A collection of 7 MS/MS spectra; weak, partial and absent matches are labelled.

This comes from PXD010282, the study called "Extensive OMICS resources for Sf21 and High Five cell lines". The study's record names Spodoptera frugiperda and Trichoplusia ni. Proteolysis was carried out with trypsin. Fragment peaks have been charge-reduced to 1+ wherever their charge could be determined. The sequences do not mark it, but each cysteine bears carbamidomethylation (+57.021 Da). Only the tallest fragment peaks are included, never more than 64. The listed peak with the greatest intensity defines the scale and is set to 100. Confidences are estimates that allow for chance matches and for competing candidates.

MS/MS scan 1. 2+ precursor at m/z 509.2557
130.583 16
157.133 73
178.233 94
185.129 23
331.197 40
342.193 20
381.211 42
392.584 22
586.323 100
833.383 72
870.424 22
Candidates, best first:
1) ALSCPGTPSK | 0.80
Identified fragments:
157.133,a2
185.129,b2
331.197,y3
586.323,y6
833.383,y8

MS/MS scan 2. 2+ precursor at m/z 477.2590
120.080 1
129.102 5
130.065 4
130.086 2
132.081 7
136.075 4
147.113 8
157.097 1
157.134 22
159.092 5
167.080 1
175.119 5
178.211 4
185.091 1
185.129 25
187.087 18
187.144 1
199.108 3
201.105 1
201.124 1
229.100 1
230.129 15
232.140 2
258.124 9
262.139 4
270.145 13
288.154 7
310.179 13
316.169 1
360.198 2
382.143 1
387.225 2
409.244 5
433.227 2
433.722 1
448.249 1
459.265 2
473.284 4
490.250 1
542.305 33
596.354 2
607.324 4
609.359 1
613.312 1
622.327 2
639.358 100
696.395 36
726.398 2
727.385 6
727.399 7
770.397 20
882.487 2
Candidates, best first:
1) AWSSIVYK | 0.90
Identified fragments:
129.102,y1-H2O
130.086,y1-NH3
136.075,imm Y
147.113,y1
159.092,imm W
230.129,a2
258.124,b2
270.145,internal SSI-H2O
288.154,internal SSI
310.179,y2
387.225,internal SSIV
409.244,y3
433.227,y7-NH3^2
609.359,y5
696.395,y6
882.487,y7

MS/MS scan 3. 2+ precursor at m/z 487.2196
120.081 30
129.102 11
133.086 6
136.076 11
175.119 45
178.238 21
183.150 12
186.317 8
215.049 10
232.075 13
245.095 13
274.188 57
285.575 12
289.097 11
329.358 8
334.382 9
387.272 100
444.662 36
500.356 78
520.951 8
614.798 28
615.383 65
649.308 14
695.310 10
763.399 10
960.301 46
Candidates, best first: no peptide assigned

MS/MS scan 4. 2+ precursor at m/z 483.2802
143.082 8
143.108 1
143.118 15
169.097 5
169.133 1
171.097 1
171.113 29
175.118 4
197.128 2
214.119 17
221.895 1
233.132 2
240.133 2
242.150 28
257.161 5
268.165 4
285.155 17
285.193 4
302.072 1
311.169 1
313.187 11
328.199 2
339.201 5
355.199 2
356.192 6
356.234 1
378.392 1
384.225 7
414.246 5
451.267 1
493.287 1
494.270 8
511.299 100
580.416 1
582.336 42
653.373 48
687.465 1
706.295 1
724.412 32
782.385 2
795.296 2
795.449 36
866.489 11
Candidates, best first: unidentified

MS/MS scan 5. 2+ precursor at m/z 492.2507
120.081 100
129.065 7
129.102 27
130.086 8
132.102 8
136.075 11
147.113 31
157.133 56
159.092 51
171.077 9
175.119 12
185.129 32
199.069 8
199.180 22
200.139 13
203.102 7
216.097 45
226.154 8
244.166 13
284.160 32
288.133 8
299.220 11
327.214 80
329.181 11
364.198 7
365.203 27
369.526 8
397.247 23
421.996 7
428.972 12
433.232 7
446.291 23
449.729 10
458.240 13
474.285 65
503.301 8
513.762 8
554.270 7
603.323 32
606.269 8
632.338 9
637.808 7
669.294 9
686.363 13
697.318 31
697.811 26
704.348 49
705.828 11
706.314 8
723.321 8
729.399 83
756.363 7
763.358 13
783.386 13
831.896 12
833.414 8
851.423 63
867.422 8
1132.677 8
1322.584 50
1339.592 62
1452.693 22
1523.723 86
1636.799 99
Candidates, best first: no confident match

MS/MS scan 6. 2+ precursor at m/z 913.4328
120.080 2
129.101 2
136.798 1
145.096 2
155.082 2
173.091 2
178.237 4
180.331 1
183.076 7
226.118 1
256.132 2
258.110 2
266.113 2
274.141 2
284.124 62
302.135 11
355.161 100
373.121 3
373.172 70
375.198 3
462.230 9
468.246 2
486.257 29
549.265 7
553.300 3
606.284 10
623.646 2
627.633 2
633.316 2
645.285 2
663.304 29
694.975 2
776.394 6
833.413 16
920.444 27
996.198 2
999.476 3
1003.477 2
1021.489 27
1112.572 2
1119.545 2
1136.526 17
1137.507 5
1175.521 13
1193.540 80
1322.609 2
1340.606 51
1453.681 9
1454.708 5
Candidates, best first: none found

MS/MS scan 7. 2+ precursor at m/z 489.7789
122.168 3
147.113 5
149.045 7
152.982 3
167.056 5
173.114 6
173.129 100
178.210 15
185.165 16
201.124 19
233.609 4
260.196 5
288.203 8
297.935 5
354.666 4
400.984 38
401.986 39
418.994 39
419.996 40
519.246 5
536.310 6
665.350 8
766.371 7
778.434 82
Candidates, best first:
1) SILEEFLK | 0.85
Identified fragments:
147.113,y1
173.129,a2
201.124,b2
260.196,y2
519.246,internal LEEF
536.310,y4
665.350,y5
778.434,y6